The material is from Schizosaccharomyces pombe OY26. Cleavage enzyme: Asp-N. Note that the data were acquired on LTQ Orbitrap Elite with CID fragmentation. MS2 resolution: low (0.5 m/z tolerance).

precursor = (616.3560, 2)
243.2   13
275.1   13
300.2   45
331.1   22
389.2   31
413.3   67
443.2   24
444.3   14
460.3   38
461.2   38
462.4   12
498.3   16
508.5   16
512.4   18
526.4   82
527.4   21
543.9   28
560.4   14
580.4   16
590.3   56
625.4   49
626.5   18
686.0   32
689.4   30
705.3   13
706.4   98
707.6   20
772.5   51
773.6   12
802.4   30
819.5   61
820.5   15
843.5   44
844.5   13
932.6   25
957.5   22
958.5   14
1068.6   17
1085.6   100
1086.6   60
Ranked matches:
#1 DALLLVFANKQ (confidence 99%)
Calculated mass: 1230.6972 Da
Precursor error: +0.2 ppm
Bond coverage: 8 of 10
Source protein: ADP-ribosylation factor 1 (arf1, P36579)
Position in protein: 118-128
Taxon: Schizosaccharomyces pombe
Neutral mass: 1230.697 Da
Order not shown by the fragments: D1-L3
Fragment matches:
275.1 → y2 +KQ
389.2 → y3 +N
460.3 → y4 +A
706.4 → y6 +VF
819.5 → y7 +L
932.6 → y8 +L
300.2 → b3 +DAL
413.3 → b4 +L
526.4 → b5 +L
625.4 → b6 +V
772.5 → b7 +F
843.5 → b8 +A
957.5 → b9 +N
1085.6 → b10 +K
443.2 → y4-NH3
689.4 → y6-NH3
1068.6 → b10-NH3
498.3 → a5
527.4 → b5 13C
626.5 → b6 13C
707.6 → y6 13C
773.6 → b7 13C
820.5 → y7 13C
844.5 → b8 13C
958.5 → b9 13C
1086.6 → b10 13C